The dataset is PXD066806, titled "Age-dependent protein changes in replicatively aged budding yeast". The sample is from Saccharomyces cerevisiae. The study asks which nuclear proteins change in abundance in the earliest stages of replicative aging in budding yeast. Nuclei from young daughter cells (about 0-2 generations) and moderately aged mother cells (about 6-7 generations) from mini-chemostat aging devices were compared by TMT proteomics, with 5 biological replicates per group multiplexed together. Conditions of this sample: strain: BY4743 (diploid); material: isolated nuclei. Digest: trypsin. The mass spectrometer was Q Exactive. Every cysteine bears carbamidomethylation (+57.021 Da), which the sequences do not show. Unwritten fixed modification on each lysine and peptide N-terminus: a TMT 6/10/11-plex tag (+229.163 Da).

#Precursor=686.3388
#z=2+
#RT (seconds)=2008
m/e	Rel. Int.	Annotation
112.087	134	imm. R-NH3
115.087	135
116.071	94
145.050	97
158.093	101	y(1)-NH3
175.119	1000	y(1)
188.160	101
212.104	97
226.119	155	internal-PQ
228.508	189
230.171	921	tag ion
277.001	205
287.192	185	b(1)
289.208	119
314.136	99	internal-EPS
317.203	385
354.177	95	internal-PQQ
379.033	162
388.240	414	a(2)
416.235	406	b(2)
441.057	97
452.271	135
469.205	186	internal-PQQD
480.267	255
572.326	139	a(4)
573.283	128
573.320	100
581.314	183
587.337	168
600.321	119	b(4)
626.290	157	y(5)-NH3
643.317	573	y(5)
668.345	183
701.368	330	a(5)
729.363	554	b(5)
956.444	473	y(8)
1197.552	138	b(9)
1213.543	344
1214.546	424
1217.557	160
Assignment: GEPSEPQQDR
Match probability: 0.99
Share of listed intensity explained: 62%
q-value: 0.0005
Protein: Clathrin coat assembly protein AP180B (YAP1802, P53309)
Position in protein: 272-281
Neutral mass: 1370.663 Da
Residues whose order the peaks leave open: P3-S4, P6-D9